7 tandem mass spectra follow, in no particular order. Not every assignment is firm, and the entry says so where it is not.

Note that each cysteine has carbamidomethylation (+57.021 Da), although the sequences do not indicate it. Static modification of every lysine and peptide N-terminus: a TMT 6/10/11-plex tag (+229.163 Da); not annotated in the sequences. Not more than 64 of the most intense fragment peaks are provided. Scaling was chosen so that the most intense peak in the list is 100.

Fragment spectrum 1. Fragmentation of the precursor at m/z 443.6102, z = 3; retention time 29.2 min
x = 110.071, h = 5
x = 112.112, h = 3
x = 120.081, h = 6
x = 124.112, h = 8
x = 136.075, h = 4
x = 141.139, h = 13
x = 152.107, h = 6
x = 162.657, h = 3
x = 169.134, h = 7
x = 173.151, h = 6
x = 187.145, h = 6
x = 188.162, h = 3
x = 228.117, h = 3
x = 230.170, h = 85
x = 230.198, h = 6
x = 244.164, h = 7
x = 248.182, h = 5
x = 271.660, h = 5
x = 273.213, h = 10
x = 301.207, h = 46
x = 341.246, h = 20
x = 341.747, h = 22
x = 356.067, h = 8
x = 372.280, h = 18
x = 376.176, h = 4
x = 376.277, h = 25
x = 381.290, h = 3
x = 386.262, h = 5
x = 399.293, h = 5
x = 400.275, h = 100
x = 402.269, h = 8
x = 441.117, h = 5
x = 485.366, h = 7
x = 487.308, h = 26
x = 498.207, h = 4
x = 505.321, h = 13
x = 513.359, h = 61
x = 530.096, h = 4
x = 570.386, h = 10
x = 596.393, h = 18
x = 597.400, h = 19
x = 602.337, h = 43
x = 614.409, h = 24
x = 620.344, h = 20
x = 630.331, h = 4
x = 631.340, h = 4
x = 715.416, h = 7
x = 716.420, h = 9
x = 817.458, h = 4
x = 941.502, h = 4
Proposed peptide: unknown

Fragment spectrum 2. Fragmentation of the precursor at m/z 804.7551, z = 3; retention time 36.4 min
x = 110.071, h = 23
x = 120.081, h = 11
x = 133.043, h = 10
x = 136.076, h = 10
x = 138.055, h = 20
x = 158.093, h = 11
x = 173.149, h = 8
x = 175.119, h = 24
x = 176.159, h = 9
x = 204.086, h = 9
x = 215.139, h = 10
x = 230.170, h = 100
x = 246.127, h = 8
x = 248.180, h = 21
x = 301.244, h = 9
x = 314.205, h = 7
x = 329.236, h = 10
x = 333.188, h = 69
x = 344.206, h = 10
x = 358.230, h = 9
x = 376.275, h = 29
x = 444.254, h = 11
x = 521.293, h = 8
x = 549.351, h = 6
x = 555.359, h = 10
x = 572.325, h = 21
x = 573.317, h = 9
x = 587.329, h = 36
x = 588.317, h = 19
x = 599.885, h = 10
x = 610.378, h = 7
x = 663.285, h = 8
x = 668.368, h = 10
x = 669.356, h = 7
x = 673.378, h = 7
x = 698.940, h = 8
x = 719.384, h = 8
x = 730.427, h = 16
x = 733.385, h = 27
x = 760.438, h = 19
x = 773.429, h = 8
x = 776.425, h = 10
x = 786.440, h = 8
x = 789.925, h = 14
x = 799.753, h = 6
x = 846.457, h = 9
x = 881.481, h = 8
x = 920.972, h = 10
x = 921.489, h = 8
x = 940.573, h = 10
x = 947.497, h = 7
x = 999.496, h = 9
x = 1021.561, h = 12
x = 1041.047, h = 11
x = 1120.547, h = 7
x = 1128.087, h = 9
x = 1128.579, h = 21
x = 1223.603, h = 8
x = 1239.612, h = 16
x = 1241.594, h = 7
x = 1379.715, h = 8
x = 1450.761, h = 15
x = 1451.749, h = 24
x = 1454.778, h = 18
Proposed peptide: NLN(deam)EKDYELLCLDGTR (confidence 55%) / N(deam)LNEKDYELLCLDGTR (confidence 20%) / anything else (confidence 25%)
Ions assigned (best match):
  133.043 imm(C(cam))
  136.076 imm(Y)
  158.093 y1-NH3
  175.119 y1
  230.170 whole tag
  333.188 y3
  572.325 b3
  587.329 b6(2+)
  733.385 b8(2+)
  789.925 b9(2+)
  920.972 y13(2+)
  947.497 y8
  1239.612 y10

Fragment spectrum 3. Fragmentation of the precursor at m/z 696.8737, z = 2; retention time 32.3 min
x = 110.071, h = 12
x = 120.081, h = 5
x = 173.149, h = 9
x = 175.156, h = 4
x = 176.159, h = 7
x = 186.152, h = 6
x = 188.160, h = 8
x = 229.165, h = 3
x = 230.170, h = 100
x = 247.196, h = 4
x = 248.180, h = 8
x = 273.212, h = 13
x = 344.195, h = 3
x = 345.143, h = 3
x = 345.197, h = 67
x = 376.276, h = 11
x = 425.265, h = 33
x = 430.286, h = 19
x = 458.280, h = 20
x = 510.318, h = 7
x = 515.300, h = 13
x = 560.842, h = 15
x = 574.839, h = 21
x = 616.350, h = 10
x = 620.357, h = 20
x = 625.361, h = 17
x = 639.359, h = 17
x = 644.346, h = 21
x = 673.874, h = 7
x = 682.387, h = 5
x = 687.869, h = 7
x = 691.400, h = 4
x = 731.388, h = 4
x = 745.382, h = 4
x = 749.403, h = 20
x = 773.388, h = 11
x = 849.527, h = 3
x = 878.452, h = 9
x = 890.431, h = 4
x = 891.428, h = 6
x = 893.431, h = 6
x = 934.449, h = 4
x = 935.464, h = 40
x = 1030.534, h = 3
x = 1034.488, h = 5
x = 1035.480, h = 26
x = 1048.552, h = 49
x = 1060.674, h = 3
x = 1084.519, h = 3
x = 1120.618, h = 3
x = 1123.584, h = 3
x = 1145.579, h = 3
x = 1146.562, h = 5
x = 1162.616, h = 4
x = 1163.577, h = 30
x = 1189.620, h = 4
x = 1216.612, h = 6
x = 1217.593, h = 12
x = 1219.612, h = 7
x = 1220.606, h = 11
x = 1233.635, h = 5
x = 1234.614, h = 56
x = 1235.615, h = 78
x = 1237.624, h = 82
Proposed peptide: DLGEEN(-nh3)FK (confidence 75%) / anything else (confidence 25%)
Ions assigned:
  120.081 imm(F)
  230.170 whole tag
  345.197 b1
  376.276 y1
  430.286 a2
  458.280 b2
  515.300 b3
  616.350 a4
  620.357 y3
  644.346 b4
  687.869 precursor-H2O(2+)
  731.388 y4-H2O
  749.403 y4
  773.388 b5
  878.452 y5
  935.464 y6
  1030.534 y7-H2O
  1048.552 y7

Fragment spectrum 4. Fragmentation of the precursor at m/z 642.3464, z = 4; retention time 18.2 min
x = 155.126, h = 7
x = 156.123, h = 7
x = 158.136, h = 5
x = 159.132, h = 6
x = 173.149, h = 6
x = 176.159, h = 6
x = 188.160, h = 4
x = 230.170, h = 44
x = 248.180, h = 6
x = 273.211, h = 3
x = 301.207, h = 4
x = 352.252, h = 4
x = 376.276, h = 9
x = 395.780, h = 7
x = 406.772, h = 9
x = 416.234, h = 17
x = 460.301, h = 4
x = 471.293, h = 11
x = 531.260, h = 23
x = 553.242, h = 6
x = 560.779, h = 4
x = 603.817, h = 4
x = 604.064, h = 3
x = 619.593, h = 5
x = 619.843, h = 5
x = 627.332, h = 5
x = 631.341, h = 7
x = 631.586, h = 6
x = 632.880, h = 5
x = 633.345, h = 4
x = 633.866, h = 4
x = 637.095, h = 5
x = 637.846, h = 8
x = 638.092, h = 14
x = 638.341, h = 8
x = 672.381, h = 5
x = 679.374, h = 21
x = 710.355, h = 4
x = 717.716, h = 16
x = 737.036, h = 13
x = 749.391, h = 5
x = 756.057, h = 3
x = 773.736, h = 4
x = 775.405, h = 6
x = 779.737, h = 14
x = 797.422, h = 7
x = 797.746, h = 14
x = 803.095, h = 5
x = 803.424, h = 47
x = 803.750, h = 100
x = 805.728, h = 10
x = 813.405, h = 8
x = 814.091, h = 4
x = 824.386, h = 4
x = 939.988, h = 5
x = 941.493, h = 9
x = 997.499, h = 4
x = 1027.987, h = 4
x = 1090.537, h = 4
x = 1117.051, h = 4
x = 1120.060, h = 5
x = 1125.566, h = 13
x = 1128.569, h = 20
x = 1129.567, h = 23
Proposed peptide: not identified

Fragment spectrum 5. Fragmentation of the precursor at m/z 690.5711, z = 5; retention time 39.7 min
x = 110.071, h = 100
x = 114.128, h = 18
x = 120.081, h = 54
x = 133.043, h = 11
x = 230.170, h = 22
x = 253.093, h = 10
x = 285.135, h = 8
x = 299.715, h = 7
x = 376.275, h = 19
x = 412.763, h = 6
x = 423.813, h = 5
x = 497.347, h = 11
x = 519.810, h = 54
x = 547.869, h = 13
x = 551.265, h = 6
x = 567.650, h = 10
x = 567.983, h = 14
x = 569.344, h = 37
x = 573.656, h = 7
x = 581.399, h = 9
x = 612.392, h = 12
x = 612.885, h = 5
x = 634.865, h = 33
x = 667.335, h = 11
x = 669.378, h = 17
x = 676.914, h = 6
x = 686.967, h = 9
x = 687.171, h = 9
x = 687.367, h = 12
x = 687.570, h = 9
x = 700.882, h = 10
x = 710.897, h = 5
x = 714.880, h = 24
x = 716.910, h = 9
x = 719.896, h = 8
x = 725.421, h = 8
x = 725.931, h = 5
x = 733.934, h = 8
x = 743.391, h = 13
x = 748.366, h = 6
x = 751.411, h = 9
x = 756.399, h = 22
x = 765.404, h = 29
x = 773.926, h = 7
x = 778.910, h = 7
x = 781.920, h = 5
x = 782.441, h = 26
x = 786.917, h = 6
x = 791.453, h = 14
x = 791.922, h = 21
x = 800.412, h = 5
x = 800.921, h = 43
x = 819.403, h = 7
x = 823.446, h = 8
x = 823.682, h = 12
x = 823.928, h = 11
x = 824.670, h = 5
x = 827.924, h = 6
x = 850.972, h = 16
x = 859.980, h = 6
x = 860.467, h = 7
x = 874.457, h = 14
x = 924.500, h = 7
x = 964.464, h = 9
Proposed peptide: LVRPEVDVMCTAFHDN(-nh3)EETFLKK (confidence 70%) / anything else (confidence 30%)
Ions assigned:
  110.071 imm(H)
  120.081 imm(F)
  133.043 imm(C(cam))
  230.170 whole tag
  253.093 HD internal
  285.135 FH internal
  299.715 b3(2+)
  376.275 y1
  412.763 b5(2+)
  423.813 y3(2+)
  497.347 y4(2+)
  519.810 b7(2+)
  547.869 y5(2+)
  567.983 y10(3+)
  569.344 b8(2+)
  581.399 b3-NH3
  612.392 y6(2+)
  634.865 b9(2+)
  667.335 b15(3+)
  676.914 y7(2+)
  686.967 precursor-H2O(5+)
  687.171 precursor-NH3(5+)
  687.367 precursor-NH3(5+)+i
  687.570 precursor-NH3(5+)+2i
  714.880 b10(2+)
  716.910 y8-NH3(2+)
  725.421 y8(2+)
  756.399 b11-H2O(2+)
  765.404 b11(2+)
  773.926 y9-H2O(2+)
  791.922 b12-H2O(2+)
  800.921 b12(2+)
  874.457 b13(2+)

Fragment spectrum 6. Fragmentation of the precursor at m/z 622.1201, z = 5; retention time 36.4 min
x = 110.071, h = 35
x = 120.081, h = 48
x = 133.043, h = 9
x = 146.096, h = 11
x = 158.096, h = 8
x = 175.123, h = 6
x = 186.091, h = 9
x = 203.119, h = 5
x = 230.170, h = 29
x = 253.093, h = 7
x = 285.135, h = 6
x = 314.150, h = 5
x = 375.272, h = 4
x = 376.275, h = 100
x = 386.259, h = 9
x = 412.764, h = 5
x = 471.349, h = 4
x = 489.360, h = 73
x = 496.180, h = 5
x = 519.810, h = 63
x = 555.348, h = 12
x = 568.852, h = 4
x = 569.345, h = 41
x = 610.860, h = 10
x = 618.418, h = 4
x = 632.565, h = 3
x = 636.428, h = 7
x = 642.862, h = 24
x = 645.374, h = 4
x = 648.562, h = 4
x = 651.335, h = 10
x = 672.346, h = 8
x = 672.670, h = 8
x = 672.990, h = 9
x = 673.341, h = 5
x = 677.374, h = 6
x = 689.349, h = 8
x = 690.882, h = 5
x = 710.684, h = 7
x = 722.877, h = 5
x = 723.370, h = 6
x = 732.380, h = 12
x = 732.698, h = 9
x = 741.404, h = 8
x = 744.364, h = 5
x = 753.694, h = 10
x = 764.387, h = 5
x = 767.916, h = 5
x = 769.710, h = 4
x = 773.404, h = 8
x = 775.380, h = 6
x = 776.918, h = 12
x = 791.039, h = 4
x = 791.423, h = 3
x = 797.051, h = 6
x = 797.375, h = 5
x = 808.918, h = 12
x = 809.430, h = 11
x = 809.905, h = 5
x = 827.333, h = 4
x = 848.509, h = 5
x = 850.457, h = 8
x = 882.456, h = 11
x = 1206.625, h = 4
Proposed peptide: LVRPEVDVM(ox)CTAFHDNEET(-h2o)FLK (confidence 35%) / LVRPEVDVM(ox)CTAFHDNEE(-h2o)TFLK (confidence 30%) / LVRPEVDVM(ox)CTAFHDNE(-h2o)ETFLK (confidence 10%) / LVRPEVDVM(ox)CTAFHD(-h2o)NEETFLK (confidence 10%)
Taxon: Homo sapiens
Ions assigned (best match):
  110.071 imm(H)
  120.081 imm(F)
  133.043 imm(C(cam))
  230.170 whole tag
  253.093 HD internal
  285.135 FH internal
  376.275 y1
  412.764 b5(2+)
  471.349 y2-H2O
  489.360 y2
  496.180 HDNE internal
  519.810 b7(2+)
  569.345 b8(2+)
  618.418 y3-H2O
  636.428 y3
  642.862 b9(2+)
  672.346 y9(2+)
  672.670 b15(3+)
  710.684 b16(3+)
  722.877 b10(2+)
  753.694 b17(3+)
  773.404 b11(2+)
  808.918 b12(2+)
  848.509 y5
  882.456 b13(2+)
  1206.625 y8

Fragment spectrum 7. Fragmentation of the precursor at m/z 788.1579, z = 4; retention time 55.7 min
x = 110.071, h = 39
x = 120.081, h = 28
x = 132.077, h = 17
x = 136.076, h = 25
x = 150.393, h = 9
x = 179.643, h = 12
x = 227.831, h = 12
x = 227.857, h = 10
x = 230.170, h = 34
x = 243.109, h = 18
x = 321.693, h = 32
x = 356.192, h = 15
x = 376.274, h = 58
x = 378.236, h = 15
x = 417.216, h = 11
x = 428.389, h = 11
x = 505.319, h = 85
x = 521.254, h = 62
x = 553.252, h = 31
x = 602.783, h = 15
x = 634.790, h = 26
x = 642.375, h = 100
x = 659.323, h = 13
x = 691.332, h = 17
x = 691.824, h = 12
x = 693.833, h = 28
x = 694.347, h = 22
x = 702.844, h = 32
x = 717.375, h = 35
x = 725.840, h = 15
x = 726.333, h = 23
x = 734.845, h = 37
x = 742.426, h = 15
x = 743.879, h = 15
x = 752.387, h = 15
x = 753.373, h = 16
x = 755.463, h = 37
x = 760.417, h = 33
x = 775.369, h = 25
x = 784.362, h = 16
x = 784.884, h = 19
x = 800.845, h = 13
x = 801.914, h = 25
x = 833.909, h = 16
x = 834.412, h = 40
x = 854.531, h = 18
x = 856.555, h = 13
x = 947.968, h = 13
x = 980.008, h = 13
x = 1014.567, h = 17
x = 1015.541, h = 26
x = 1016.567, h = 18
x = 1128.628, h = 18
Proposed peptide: RM(ox)PCAEDYLSVVLN(deam)QLCVLHEK (confidence 35%) / anything else (confidence 65%)
Ions assigned:
  110.071 imm(H)
  136.076 imm(Y)
  230.170 whole tag
  321.693 y3(2+)
  376.274 y1
  378.236 y4(2+)
  505.319 y2
  553.252 b7(2+)
  634.790 b8(2+)
  642.375 y3
  691.332 b9(2+)
  725.840 b10-H2O(2+)
  726.333 b10-NH3(2+)
  734.845 b10(2+)
  755.463 y4
  775.369 b11-H2O(2+)
  833.909 b12(2+)
  854.531 y5
  947.968 b14(2+)
  1014.567 y6

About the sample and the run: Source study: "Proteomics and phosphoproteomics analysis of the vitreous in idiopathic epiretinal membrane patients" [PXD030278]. The sample comes from Homo sapiens. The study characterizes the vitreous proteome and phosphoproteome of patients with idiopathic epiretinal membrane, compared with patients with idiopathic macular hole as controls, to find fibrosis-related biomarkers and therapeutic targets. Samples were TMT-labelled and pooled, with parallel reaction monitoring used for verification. Conditions of this sample: material: vitreous humor. Proteins were subjected to digestion with trypsin. Recorded with HCD fragmentation (instrument: Orbitrap Exploris 480).